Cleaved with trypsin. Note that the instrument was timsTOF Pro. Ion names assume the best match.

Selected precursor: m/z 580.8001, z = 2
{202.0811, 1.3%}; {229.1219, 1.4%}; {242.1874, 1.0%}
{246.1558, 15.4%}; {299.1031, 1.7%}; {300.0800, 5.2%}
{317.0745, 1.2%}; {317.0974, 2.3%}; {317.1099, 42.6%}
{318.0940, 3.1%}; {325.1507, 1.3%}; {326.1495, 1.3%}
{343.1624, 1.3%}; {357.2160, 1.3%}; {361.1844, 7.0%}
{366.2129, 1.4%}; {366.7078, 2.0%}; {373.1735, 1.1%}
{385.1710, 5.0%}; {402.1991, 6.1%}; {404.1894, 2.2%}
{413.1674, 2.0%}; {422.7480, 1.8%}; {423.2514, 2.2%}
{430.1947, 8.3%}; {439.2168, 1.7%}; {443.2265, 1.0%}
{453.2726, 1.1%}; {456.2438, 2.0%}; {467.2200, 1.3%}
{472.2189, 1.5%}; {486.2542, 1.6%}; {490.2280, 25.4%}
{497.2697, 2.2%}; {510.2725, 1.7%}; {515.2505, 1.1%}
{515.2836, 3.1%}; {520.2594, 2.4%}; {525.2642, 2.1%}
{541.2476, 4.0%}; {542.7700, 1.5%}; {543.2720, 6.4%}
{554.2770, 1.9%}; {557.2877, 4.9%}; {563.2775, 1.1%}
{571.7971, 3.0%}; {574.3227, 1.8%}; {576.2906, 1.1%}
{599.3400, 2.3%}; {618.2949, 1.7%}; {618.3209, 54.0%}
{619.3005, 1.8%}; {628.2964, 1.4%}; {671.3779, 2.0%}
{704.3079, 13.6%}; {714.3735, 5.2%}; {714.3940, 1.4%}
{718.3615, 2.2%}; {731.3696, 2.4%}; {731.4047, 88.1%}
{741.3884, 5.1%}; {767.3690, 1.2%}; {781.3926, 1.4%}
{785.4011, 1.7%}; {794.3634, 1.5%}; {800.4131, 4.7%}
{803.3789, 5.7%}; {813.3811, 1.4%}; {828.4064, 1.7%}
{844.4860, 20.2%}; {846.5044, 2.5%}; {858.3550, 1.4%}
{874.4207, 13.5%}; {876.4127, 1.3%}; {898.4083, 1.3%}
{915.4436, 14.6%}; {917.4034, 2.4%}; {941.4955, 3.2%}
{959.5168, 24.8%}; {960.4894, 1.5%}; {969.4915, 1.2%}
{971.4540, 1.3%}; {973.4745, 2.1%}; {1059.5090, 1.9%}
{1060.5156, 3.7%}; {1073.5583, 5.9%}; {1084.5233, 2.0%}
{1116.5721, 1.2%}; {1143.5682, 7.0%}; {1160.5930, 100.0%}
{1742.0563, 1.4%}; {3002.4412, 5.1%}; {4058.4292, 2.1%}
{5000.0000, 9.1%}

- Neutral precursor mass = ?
  M = (m/z − 1.00728) × 2 = 1159.586 Da.

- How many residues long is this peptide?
  10 residues long.

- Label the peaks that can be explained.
  246.1558 (y2+ +AR), 361.1844 (y3+ +D), 490.2280 (y4+ +E), 618.3209 (y5+ +K), 731.4047 (y6+ +L), 366.2129 (y6++), 844.4860 (y7+ +I), 422.7480 (y7++), 959.5168 (y8+ +D), 1073.5583 (y9+ +N), 202.0811 (b2+ +SN), 317.1099 (b3+ +D), 430.1947 (b4+ +I), 543.2720 (b5+ +L), 671.3779 (b6+ +K), 800.4131 (b7+ +E), 915.4436 (b8+ +D), 472.2189 (y4-H2O+), 714.3735 (y6-NH3+), 941.4955 (y8-H2O+), 299.1031 (b3-H2O+), 300.0800 (b3-NH3+), 413.1674 (b4-NH3+), 525.2642 (b5-H2O+), 898.4083 (b8-NH3+), 402.1991 (a4+), 515.2836 (a5+), 571.7971 (precursor-H2O++), 1160.5930 (precursor+), 242.1874 (int LK), 343.1624 (int NDI), 373.1735 (int KED), 456.2438 (int NDIL), 486.2542 (int LKED)

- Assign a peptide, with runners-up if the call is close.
  SNDILKEDAR (firm)